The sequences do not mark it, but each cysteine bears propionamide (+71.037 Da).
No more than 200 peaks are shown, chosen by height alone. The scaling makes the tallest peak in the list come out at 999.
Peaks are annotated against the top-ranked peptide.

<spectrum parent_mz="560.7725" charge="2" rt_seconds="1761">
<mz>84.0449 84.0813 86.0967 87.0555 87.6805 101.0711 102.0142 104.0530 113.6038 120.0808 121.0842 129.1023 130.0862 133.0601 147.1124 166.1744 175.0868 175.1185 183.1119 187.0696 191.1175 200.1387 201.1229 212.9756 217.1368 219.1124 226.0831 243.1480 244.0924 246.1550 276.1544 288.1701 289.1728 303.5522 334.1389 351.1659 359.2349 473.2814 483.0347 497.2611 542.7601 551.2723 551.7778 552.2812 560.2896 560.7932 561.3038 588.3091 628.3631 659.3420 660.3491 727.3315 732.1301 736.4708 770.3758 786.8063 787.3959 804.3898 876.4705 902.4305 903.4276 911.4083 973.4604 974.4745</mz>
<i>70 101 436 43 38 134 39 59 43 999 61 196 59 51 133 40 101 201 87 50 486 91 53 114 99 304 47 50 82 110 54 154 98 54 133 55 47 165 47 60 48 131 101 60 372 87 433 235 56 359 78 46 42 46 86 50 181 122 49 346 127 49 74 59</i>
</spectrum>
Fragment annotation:
m/z 84.04: imm Q-NH3
m/z 86.10: imm L/I
m/z 87.06: imm N
m/z 101.07: imm Q
m/z 120.08: imm F
m/z 121.08: imm F iso1
m/z 175.12: y1
m/z 187.07: AD internal
m/z 191.12: a2
m/z 219.11: b2
m/z 244.09: DQ internal
m/z 246.16: y2
m/z 334.14: b3
m/z 359.23: y3
m/z 473.28: y4
m/z 588.31: y5
m/z 659.34: y6
m/z 660.35: y6 iso1
m/z 770.38: y7-NH3
m/z 787.40: y7
m/z 902.43: y8
m/z 903.43: y8 iso1
m/z 973.46: y9
First choice: FADQADNIAR
Estimated confidence: firm
Mods: none
Calculated monoisotopic mass: 1119.5309 Da
Precursor mass error: -0.4 ppm
Neutral mass: 1119.530 Da
Peptide ends: one end was not made by the enzyme
Order not fixed by the main ion series: none

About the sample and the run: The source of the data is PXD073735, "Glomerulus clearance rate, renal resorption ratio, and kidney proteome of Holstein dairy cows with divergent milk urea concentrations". Sample from Bos taurus. The sample: strain: German Holstein; material: kidney cortex and medulla; medium: total mixed ration, 15% crude protein. Protease: trypsin. Data were collected on Q Exactive HF.